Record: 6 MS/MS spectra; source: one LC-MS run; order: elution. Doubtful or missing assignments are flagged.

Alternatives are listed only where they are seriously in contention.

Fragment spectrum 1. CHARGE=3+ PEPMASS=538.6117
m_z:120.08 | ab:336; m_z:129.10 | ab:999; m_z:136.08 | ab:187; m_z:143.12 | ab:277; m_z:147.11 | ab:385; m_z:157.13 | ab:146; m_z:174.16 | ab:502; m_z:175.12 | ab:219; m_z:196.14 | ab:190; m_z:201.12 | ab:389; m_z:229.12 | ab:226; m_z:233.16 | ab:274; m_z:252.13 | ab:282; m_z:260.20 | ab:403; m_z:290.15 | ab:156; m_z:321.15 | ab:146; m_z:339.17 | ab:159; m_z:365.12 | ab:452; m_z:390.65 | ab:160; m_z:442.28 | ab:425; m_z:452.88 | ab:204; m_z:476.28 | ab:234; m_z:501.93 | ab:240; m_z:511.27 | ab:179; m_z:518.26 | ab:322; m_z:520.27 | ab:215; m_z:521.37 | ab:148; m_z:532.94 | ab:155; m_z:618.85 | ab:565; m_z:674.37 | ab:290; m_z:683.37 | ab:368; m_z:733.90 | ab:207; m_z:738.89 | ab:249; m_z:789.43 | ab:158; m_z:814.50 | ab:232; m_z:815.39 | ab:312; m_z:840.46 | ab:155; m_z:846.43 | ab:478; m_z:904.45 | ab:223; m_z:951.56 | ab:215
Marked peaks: 147.11 y_1 +K, 260.20 y_2 +L, 814.50 y_7, 951.56 y_8 +H, 476.28 y_8++, 618.85 y_11++ +GEV, 683.37 y_12++ +E, 733.90 y_13++ +T, 129.10 y_1-H2O, 674.37 y_12-H2O++
Peptide: M(+15.99)TEGEVHEVNIVLK, 99%
Precursor mass error: +0.1 ppm

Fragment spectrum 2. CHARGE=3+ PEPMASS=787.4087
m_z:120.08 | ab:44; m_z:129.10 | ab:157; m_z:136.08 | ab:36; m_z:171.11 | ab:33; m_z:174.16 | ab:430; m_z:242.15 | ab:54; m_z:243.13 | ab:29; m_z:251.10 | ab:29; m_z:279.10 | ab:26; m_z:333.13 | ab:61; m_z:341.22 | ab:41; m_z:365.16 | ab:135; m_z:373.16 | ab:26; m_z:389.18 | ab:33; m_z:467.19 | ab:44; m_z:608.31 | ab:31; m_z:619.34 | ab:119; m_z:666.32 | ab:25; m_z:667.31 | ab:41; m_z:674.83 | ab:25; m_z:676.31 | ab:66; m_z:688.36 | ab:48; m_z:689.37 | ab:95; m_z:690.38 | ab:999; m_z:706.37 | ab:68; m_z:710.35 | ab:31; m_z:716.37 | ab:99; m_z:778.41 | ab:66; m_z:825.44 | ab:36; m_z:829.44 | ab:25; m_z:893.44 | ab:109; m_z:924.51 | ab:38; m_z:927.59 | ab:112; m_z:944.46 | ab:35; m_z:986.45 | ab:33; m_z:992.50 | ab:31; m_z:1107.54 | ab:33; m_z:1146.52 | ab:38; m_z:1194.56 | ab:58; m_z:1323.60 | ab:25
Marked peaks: 608.31 y_5, 778.41 y_7 +GL, 893.44 y_8 +D, 992.50 y_9 +V, 1107.54 y_10 +D, 1194.56 y_11 +S, 1323.60 y_12 +E, 171.11 b_2 +VA, 242.15 b_3 +A, 341.22 b_4 +V, 825.44 b_9, 924.51 b_10 +V, 129.10 y_1-H2O, 829.44 y_8-CH4SO
Peptide: VAAVVNN(+0.98)GVVLESDVDGLM(+15.99)QSVK, 80% or VAAVVN(+0.98)NGVVLESDVDGLM(+15.99)QSVK, 15%
Positional isomers that this scan does not fully resolve.

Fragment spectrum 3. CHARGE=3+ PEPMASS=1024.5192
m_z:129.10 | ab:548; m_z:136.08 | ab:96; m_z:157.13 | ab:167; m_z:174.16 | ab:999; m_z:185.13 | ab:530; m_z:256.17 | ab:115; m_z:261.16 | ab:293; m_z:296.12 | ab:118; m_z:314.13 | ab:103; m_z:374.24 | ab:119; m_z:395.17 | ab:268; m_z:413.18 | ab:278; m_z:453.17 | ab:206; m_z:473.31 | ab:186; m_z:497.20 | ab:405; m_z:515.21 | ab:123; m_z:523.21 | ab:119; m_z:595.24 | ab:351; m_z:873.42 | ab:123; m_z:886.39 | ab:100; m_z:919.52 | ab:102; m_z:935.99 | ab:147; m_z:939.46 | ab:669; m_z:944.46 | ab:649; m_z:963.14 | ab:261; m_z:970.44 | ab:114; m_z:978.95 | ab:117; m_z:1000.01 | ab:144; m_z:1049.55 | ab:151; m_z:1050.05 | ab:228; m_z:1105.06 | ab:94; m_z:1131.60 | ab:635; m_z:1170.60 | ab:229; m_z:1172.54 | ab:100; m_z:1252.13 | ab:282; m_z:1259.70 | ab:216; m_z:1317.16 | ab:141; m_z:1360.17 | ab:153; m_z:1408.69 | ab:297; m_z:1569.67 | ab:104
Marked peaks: 261.16 y_2 +NK, 374.24 y_3 +I, 473.31 y_4 +V, 919.52 y_8, 1131.60 y_10 +PN(+0.98), 1259.70 y_11 +K, 1000.01 y_17++, 1049.55 y_18++ +V, 1170.60 y_20++ +NQ, 1252.13 y_21++ +Y, 1360.17 y_23++ +SE, 1408.69 y_24++ +P, 939.46 y_24+++, 963.14 y_25+++ +A, 185.13 b_2 +LA, 256.17 b_3 +A, 129.10 y_1-H2O, 1105.06 y_19-NH3++, 157.13 a_2, 296.12 int. PSE-H2O, 314.13 int. PSE, 136.08 imm. Y, 1050.05 y_18++ isotope
Peptide: LAAPSEYNQVEYFSNVKPN(+0.98)LFADVINK, 98%
Precursor mass error: +2.3 ppm

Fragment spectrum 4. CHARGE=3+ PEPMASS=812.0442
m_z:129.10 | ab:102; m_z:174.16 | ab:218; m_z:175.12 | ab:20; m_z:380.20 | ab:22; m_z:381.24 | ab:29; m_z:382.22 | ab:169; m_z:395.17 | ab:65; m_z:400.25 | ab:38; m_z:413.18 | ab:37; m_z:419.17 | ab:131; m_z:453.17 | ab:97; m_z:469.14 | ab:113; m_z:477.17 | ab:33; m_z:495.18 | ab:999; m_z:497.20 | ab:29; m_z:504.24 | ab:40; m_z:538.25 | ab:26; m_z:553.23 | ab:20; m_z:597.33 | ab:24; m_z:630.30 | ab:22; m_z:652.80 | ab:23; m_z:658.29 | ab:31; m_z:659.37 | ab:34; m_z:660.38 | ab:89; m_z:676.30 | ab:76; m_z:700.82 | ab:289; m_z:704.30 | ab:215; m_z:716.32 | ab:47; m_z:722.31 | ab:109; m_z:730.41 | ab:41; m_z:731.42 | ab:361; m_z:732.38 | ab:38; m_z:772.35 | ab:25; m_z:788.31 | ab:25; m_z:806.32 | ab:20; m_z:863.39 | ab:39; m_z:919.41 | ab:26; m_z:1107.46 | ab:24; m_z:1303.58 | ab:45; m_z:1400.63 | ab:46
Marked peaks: 175.12 y_1 +R, 504.24 y_4 +AEE, 716.32 y_6 +PD, 863.39 y_7 +F, 1107.46 y_9 +ED, 1303.58 y_11 +PV, 1400.63 y_12 +P, 700.82 y_12++, 806.32 b_7, 919.41 b_8 +L, 788.31 b_7-H2O
Peptide: ESIM(+15.99)EEALLPPVEDFPDAEER isolated at M+2, 90%

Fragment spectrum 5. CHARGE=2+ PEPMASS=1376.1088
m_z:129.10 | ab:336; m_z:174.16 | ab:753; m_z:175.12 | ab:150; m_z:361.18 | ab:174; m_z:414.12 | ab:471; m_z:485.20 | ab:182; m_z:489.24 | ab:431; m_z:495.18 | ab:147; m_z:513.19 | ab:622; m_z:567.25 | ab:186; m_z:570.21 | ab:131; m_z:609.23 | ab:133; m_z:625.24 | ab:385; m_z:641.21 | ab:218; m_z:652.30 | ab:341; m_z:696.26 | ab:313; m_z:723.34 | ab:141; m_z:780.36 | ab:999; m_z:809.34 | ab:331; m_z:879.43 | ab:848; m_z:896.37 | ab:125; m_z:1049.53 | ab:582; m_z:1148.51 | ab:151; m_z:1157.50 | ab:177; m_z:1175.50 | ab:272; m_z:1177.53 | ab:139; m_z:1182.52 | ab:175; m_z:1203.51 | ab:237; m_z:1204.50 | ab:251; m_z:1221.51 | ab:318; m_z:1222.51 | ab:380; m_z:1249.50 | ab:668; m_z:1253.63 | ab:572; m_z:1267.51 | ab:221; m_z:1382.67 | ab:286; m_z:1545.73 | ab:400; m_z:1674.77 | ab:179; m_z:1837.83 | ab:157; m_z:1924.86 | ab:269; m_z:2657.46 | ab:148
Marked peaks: 175.12 y_1 +R, 361.18 y_3 +AD, 489.24 y_5 +GA, 652.30 y_6 +Y, 723.34 y_7 +A, 780.36 y_8 +G, 879.43 y_9 +V, 1049.53 y_11 +GI, 1253.63 y_13 +GF, 1382.67 y_14 +E, 1545.73 y_15 +Y, 1674.77 y_16 +E, 1837.83 y_17 +Y, 1924.86 y_18 +S, 414.12 b_5, 513.19 b_6 +V, 570.21 b_7 +G, 495.18 b_6-H2O, 609.23 b_8-H2O, 696.26 b_9-H2O, 809.34 b_10-H2O, 896.37 b_11-H2O, 485.20 a_6
Peptide: SN(-17.03)GDGVGGSISYEYEGFGIVGAYGAADR, 70%

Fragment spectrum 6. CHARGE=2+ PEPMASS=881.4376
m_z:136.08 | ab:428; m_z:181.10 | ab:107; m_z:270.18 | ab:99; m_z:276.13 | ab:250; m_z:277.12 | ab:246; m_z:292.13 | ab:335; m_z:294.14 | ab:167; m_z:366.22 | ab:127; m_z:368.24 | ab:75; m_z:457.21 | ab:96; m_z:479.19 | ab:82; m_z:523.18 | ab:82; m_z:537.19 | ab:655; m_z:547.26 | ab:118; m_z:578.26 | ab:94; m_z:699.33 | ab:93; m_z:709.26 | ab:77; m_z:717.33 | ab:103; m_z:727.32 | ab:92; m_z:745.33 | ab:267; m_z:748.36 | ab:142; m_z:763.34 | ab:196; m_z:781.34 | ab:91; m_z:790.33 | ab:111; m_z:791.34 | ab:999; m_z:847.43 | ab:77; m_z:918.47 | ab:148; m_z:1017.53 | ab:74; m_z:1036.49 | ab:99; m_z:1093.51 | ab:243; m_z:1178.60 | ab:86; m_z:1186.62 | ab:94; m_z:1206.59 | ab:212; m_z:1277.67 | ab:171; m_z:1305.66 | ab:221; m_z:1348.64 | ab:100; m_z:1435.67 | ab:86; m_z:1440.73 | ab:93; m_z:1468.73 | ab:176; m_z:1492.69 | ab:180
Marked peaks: none made
Peptide: none found

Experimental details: Digestion was done with trypsin. Spectra from Q Exactive HF.